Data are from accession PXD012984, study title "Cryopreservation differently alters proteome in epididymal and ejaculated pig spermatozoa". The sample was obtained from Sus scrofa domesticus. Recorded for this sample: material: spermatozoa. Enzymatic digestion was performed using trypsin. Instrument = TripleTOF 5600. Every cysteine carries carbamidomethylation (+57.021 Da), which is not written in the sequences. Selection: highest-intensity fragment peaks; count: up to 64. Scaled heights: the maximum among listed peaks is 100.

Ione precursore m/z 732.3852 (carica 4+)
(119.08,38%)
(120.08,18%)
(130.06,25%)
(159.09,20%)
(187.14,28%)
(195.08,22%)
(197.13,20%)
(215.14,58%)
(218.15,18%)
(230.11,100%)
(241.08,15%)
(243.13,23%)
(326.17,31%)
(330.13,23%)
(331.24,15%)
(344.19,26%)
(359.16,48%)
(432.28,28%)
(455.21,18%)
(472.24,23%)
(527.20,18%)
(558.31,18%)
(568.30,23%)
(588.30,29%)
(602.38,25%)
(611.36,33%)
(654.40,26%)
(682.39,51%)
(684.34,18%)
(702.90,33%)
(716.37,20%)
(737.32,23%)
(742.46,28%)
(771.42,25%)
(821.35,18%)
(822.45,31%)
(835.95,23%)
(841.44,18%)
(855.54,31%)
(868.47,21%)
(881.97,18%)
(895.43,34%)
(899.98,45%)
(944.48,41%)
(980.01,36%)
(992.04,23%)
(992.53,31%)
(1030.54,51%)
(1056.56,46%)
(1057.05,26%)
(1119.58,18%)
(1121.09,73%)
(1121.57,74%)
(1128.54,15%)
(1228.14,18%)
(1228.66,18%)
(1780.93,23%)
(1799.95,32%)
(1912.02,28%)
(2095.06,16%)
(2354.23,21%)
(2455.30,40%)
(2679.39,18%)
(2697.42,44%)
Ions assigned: {"Imm-F": 120.08, "y(2)": 218.15, "b(2)": 230.11, "int EEA": 330.13, "y(3)": 331.24, "b(3)": 359.16, "y(4)": 432.28, "b(4)-NH3": 455.21, "b(4)": 472.24, "y(6)": 602.38, "y(13)^2+": 702.90, "y(14)^2+": 771.42, "y(15)^2+": 835.95, "y(16)^2+": 899.98, "y(18)^2+": 992.04, "y(19)^2+": 1056.56, "y(20)^2+": 1121.09, "y(22)^2+": 1228.14, "y(16)-H2O": 1780.93, "y(17)": 1912.02, "y(19)-NH3": 2095.06, "y(21)": 2354.23, "y(22)": 2455.30, "y(24)-H2O": 2679.39, "y(24)": 2697.42}
Rank 1: TQELTIEEALQEHSRPFSVEGLTLAK
Match confidence: 0.99
Modifications: none
Theoretical neutral mass: 2925.5084 Da
Mass error: +1.1 ppm
Measured neutral mass: 2925.512 Da